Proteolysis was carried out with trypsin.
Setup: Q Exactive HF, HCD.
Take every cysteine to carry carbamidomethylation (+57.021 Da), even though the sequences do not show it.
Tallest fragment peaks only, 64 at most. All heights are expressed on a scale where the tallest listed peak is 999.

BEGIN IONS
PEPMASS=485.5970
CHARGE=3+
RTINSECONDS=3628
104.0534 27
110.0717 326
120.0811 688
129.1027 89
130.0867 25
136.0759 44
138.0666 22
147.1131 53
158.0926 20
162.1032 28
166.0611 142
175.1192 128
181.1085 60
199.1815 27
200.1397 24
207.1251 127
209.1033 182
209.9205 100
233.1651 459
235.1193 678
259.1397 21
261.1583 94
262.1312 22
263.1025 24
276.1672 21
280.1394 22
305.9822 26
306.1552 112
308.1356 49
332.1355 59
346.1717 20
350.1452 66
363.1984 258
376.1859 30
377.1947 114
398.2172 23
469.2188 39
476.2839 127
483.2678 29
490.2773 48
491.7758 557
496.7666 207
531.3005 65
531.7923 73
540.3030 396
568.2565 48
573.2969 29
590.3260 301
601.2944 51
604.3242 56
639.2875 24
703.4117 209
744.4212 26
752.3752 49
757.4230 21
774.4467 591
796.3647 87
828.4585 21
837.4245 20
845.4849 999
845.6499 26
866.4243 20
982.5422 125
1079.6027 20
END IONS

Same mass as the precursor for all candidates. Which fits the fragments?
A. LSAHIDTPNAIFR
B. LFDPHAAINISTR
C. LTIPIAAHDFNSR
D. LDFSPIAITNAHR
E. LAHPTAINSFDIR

B

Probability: 0.99
Annotated peaks: 110.0717 is imm(H), 120.0811 is imm(F), 158.0926 is y1-NH3, 175.1192 is y1, 181.1085 is internal-HA-CO, 207.1251 is internal-PH-CO, 209.1033 is internal-HA, 233.1651 is a2, 235.1193 is internal-PH, 259.1397 is y2-NH3, 261.1583 is b2, 263.1025 is internal-FD, 276.1672 is y2, 280.1394 is internal-HAA, 306.1552 is internal-PHA, 346.1717 is y3-NH3, 350.1452 is internal-DPH, 363.1984 is y3, 376.1859 is b3, 377.1947 is internal-PHAA, 476.2839 is y4, 483.2678 is y9-NH3++, 490.2773 is internal-PHAAI, 491.7758 is y9++, 531.3005 is y10-H2O++, 531.7923 is y10-NH3++, 540.3030 is y10++, 573.2969 is y5-NH3, 590.3260 is y5, 604.3242 is internal-PHAAIN, 703.4117 is y6, 752.3752 is b7, 757.4230 is y7-NH3, 774.4467 is y7, 828.4585 is y8-NH3, 845.4849 is y8, 982.5422 is y9, 1079.6027 is y10